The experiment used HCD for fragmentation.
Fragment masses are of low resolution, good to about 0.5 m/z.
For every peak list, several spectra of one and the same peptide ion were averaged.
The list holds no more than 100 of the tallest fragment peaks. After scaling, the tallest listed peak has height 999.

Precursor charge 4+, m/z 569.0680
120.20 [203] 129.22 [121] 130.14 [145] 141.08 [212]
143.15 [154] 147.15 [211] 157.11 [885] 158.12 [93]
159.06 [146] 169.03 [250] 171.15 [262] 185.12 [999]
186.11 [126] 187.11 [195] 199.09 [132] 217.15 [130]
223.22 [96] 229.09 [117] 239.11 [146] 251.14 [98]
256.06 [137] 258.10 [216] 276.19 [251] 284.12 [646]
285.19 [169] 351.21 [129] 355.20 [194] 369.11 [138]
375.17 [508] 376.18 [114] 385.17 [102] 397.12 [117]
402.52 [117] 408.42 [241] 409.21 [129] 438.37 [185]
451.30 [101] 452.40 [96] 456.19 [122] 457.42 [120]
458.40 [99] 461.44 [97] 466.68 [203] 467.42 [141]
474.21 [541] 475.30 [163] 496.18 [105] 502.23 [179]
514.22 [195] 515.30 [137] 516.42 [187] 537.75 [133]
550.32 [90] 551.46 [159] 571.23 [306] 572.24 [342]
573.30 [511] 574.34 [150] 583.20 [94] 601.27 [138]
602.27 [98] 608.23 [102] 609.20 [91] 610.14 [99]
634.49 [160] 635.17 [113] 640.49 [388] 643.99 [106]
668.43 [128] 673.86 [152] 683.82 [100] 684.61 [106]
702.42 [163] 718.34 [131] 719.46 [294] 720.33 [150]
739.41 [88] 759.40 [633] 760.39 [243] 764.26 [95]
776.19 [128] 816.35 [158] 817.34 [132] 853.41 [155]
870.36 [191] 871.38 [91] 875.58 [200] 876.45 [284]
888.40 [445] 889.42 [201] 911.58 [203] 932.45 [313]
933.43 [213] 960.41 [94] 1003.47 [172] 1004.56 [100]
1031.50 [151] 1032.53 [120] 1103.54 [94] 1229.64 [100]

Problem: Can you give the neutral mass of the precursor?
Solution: It comes to 2272.243 Da, via (m/z − 1.00728) × 4.

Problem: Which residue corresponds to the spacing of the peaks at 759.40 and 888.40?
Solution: Observed difference: 129.00. Matching residue: glutamate (E). Residue mass: 129.04.

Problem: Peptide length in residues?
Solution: Its length is 23 residues.

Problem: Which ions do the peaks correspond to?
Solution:
- 185.12: b2
- 157.11: a2
- 284.12: b3
- 759.40: y7
- 474.21: y4
- 573.30: y5
- 375.17: y3
- 888.40: y8
- 640.49: y19 3+
- 571.23: b12-H2O 2+ or b12-NH3 2+
- 719.46: y14 2+
- 876.45: y17 2+
- 276.19: y2
- 760.39: y7 isotope
- 258.10: y2-H2O
- 147.15: y1
- 911.58: y18 2+
- 889.42: y8 isotope
- 355.20: b4
- 870.36: y8-H2O
- 475.30: y4 isotope
- 702.42: y6
- 574.34: y5 isotope
- 456.19: y4-H2O or y13 3+
- 376.18: y3 isotope
- 643.99: b14 2+
- 683.82: y13 2+
- 1229.64: b13 or y12

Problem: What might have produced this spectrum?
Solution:
#1 ALVAPASLIAHNAGVEGEVVVEK, 99%

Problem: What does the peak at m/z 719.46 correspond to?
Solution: The signal at m/z 719.46 is annotated y14 2+: the last 14 residues (AHNAGVEGEVVVEK), charge 2+.

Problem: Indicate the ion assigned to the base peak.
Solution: The peak at m/z 185.12 belongs to b2, i.e. the first 2 residues (AL), charge 1+.

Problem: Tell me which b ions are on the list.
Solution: b2, b3, b4 and b14.

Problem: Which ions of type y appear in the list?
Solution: y1, y2, y3, y4, y5, y6, y7, y8, y13, y14, y17, y18 and y19.